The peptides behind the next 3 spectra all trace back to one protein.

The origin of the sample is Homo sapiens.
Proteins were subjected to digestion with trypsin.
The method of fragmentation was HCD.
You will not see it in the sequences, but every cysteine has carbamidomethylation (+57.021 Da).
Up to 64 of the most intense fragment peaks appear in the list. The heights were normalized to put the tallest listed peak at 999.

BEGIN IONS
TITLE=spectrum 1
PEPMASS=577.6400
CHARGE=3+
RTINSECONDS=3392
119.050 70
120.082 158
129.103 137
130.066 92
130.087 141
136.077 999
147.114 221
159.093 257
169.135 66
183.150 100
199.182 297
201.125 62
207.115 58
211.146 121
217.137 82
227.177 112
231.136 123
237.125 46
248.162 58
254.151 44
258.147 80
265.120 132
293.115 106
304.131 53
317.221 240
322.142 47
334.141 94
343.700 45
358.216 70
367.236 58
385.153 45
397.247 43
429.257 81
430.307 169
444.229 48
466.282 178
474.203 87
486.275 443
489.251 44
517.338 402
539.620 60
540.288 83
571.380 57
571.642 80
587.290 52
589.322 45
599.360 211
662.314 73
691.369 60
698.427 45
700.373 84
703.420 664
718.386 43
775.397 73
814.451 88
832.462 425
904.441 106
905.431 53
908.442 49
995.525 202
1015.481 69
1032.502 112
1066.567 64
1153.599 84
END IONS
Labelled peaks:
y1-H2O	129.103
y1-NH3	130.087
immonium Y	136.077
y1	147.114
immonium W	159.093
a2	199.182
int(LS)	201.125
b2	227.177
int(TY-CO)	237.125
int(SLG)	258.147
int(TY)	265.120
int(YE)	293.115
int(YSA-H2O)	304.131
y3	317.221
int(YSA)	322.142
y6-NH3 2+	343.700
b4-H2O	397.247
y4	430.307
int(WSLG)	444.229
y5	517.338
precursor-H2O 3+	571.642
y6	703.420
b7-H2O	718.386
y7-H2O	814.451
y7	832.462
y8	995.525
y9	1066.567
y10	1153.599
Leading candidate: LLSTYSAYEWSLGIK
Estimated probability: 0.90

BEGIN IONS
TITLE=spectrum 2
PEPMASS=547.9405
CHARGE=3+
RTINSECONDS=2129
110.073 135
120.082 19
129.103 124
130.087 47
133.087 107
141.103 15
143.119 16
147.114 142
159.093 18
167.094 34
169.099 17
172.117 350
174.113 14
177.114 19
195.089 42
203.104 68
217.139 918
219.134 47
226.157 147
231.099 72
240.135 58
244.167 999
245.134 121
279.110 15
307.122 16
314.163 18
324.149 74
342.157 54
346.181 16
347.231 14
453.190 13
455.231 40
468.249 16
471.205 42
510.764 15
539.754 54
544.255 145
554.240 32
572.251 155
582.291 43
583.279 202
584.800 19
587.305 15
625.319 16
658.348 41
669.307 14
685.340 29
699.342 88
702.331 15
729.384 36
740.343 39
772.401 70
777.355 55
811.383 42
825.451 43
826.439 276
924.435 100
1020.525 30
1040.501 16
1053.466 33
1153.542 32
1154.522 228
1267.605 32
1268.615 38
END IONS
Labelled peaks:
immonium H	110.073
immonium F	120.082
y1-H2O	129.103
y1-NH3	130.087
int(PA-CO)	141.103
y1	147.114
int(GH-CO)	167.094
int(PA)	169.099
int(GH)	195.089
int(TE-CO)	203.104
a2	217.139
y2-H2O	226.157
int(TE)	231.099
int(PAA)	240.135
y2	244.167
b2	245.134
int(FGH)	342.157
b3	346.181
int(PAAIN(deam))	468.249
int(EFGH)	471.205
y10 2+	510.764
int(PAAIN(deam)D)	583.279
b11 2+	584.800
y5	587.305
y6	658.348
y13 2+	699.342
y7	729.384
y8	826.439
y10	1020.525
Leading candidate: MITEFGHPAAIN(deam)DPK
Estimated probability: 0.99

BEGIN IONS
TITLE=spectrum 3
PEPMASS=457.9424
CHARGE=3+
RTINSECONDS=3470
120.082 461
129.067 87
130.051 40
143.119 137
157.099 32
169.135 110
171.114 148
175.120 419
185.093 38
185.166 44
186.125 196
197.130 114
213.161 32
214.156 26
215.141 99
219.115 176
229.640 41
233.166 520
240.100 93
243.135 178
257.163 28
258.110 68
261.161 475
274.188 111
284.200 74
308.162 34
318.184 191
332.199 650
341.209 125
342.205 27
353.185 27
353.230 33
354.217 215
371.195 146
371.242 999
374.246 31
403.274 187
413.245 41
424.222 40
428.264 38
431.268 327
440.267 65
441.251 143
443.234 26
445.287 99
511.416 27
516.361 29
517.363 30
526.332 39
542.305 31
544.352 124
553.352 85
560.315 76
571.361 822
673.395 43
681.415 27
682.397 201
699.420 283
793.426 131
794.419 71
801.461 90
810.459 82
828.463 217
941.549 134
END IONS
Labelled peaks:
immonium F	120.082
int(AV-CO)	143.119
int(SP-CO)	157.099
int(PV-CO)	169.135
int(AV)	171.114
y1	175.120
int(SP)	185.093
int(VL-CO)	185.166
y3 2+	186.125
int(PV)	197.130
int(VL)	213.161
int(LE-CO)	215.141
int(FA)	219.115
y4 2+	229.640
a2	233.166
int(EQ-H2O)	240.100
int(LE)	243.135
y2-NH3	257.163
int(EQ)	258.110
b2	261.161
y2	274.188
int(AVL)	284.200
int(FAV)	318.184
b3	332.199
y6-H2O 2+	341.209
int(VLE)	342.205
int(LEQ-H2O)	353.185
y3-H2O	353.230
y3-NH3	354.217
int(LEQ)	371.195
y3	371.242
a4	403.274
int(AVLE)	413.245
b4	431.268
y4-H2O	440.267
y4-NH3	441.251
a5	516.361
b5	544.352
y5-H2O	553.352
y5	571.361
b6	673.395
y6-H2O	681.415
y6-NH3	682.397
y6	699.420
b7	801.461
y7-H2O	810.459
y7	828.463
y8	941.549
Leading candidate: LFAVLEQLSPVR
Estimated probability: 0.99

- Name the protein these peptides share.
  WD repeat-containing protein WRAP73 (WRAP73, Q9P2S5).

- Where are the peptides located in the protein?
  LLSTYSAYEWSLGIK (213-227), MITEFGHPAAINDPK (257-271), LFAVLEQLSPVR (366-377).

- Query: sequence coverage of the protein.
  A total of 42 of 460 residues (9%).